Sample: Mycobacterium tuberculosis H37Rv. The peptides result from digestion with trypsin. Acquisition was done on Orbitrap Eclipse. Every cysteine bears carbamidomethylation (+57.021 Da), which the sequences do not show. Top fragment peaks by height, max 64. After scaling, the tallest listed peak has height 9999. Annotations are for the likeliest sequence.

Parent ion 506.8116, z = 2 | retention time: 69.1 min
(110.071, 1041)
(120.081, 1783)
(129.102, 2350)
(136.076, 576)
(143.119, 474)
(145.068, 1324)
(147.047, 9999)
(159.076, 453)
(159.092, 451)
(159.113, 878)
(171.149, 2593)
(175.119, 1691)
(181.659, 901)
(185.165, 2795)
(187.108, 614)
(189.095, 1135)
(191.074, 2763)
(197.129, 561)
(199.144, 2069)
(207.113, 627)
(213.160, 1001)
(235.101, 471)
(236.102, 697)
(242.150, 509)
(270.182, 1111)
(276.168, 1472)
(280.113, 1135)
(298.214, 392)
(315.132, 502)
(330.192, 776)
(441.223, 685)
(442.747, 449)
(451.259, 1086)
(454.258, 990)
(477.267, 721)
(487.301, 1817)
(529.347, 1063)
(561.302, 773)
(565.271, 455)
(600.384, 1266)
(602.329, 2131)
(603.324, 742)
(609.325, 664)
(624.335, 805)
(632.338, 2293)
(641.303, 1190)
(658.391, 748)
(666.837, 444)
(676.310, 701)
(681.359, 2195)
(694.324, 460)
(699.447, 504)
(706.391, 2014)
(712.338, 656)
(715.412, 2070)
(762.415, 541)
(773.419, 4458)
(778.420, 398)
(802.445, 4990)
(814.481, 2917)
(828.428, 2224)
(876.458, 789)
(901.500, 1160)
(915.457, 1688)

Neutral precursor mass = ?
Result 1011.609 Da; calc: (m/z − 1.00728) × 2.

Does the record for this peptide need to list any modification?
No.

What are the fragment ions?
a2: 171.149
y1: 175.119
b2: 199.144
b3: 298.214
y5: 487.301
y6: 602.329
y7: 715.412
y8: 814.481

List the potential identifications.
1) VVVIDGAALR, probability 99%